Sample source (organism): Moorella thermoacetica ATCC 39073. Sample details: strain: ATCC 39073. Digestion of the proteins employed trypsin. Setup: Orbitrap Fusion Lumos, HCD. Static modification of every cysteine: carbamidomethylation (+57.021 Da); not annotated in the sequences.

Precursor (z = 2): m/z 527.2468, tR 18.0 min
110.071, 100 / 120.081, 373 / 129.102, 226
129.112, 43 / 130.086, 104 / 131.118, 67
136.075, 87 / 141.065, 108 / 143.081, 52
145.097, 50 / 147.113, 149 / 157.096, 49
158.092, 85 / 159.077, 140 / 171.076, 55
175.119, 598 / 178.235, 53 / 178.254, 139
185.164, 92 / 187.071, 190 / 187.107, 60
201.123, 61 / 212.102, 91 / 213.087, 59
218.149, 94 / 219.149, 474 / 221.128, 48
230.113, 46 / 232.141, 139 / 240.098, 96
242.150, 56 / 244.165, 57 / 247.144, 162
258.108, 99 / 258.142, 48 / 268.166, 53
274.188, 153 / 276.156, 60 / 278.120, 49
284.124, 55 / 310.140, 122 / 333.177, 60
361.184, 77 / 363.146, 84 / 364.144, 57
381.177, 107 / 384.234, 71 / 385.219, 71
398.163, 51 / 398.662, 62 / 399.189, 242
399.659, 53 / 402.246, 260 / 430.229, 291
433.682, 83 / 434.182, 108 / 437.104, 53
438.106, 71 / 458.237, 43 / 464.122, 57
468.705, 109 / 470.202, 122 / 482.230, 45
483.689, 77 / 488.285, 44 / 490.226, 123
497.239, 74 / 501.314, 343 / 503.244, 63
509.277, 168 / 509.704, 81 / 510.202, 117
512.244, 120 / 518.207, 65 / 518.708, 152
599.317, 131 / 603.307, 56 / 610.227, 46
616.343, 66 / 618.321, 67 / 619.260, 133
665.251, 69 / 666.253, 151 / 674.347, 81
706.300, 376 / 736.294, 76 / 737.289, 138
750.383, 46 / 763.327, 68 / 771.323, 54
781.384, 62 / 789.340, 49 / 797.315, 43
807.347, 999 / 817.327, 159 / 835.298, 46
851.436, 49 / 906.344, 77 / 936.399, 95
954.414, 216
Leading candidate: VFTSEEEGR
Confidence: 0.99
Competing matches: n/a
Molecular formula: C44H68N12O18
Calculated monoisotopic mass: 1052.4775 Da
Mass error: +1.5 ppm
Cleavages seen: 8 of 8
Order not fixed by the main ion series: none
Peak labels:
| m/z | ion |
|---|---|
| 175.119 | y1+ |
| 232.141 | y2+ |
| 361.184 | y3+ |
| 490.226 | y4+ |
| 310.140 | y5++ |
| 706.300 | y6+ |
| 807.347 | y7+ |
| 954.414 | y8+ |
| 247.144 | b2+ |
| 158.092 | y1-NH3+ |
| 789.340 | y7-H2O+ |
| 936.399 | y8-H2O+ |
| 468.705 | y8-H2O++ |
| 219.149 | a2+ |
| 120.081 | Imm-F |